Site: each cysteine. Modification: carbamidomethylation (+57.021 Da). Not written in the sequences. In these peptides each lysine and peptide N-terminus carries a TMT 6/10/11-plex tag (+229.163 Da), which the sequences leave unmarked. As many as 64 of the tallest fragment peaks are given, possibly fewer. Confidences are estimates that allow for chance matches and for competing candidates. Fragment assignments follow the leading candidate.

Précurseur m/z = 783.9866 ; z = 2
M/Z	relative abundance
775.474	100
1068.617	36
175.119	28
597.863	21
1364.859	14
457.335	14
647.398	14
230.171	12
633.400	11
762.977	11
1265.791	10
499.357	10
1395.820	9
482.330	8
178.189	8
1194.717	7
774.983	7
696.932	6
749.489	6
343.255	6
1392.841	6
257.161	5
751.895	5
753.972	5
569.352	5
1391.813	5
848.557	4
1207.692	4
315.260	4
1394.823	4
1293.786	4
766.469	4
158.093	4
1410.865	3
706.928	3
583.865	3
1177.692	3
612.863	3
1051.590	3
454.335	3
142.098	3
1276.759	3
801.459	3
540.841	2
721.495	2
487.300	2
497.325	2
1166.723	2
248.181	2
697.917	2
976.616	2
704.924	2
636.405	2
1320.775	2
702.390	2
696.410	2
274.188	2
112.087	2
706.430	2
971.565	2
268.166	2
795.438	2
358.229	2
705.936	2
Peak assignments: y_1 = 175.119 | y_2 = 274.188 | y_5 = 487.300 | y_7 = 702.390 | y_8 = 801.459 | y_10 = 971.565 | y_11 = 1068.617 | y_12(2+) = 612.863 | b_1 = 343.255 | b_2 = 499.357 | b_7(2+) = 497.325 | b_8(2+) = 540.841 | b_9(2+) = 569.352 | b_10 = 1194.717 | b_10(2+) = 597.863 | b_11 = 1293.786 | b_11(2+) = 647.398 | b_12(2+) = 696.932 | y_1-NH3 = 158.093 | y_2-NH3 = 257.161 | y_11-NH3 = 1051.590 | y_12-NH3 = 1207.692 | b_2-NH3 = 482.330 | b_4-NH3 = 636.405 | b_5-NH3 = 749.489 | b_6-NH3 = 848.557 | b_7-NH3 = 976.616 | b_10-NH3 = 1177.692 | b_11-NH3 = 1276.759 | a_1 = 315.260 | a_10 = 1166.723 | a_11 = 1265.791 | precursor-H2O(2+) = 774.983 | precursor-NH3(2+) = 775.474 | int(PGI) = 268.166 | immonium R-NH3 = 112.087 | cleaved tag = 230.171
Possible identities:
* LRPGIVQSGGVVR	near certain
PTMs: only the fixed ones
Matched intensity: 72%
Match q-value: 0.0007
Protein's organism: Homo sapiens
Peptide ends: one end was not made by the enzyme
Order not fixed by the main ion series: G4-I5

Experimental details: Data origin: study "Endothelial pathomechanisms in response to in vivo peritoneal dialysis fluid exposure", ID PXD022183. Sample species: Homo sapiens. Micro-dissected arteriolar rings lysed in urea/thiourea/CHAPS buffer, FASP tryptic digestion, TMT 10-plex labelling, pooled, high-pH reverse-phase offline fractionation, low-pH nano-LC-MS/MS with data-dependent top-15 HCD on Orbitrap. Proteolysis was carried out with trypsin. Instrument: Q Exactive; fragmentation: HCD.